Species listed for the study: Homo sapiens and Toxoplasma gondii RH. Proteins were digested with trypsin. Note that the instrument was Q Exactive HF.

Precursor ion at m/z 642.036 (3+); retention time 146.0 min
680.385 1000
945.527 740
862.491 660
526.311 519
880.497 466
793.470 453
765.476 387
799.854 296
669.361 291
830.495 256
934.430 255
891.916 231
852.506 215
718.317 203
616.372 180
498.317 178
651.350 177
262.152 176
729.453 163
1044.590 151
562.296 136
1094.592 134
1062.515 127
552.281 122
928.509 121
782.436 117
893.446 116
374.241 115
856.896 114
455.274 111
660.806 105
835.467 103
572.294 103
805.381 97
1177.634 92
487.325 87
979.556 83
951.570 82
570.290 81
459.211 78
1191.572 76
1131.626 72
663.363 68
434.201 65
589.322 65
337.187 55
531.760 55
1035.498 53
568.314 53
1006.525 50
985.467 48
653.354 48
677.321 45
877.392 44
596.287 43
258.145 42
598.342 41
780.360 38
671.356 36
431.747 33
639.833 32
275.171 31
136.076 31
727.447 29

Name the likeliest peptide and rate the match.
RIANAPGLSVDTLEIVQK (very strong)

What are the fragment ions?
275.171 y2, 374.241 y3, 487.325 y4, 616.372 y5, 729.453 y6, 830.495 y7, 945.527 y8, 1044.590 y9, 1131.626 y10, 455.274 b4, 526.311 b5, 680.385 b7, 793.470 b8, 880.497 b9, 1094.592 b11, 258.145 y2-NH3, 928.509 y8-NH3, 663.363 b7-NH3, 862.491 b9-H2O, 431.747 b9-H2O 2+, 1177.634 b12-H2O, 589.322 b12-H2O 2+, 498.317 a5, 765.476 a8, 852.506 a9, 459.211 int(DTLE)

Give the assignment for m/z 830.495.
The ion y7 gives the peak at m/z 830.495; it corresponds to the last 7 residues (TLEIVQK), charge 1+.

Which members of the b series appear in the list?
b4, b5, b7, b8, b9 and b11.

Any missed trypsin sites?
Yes; the enzyme missed 1, after R1.

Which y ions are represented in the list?
y2, y3, y4, y5, y6, y7, y8, y9 and y10.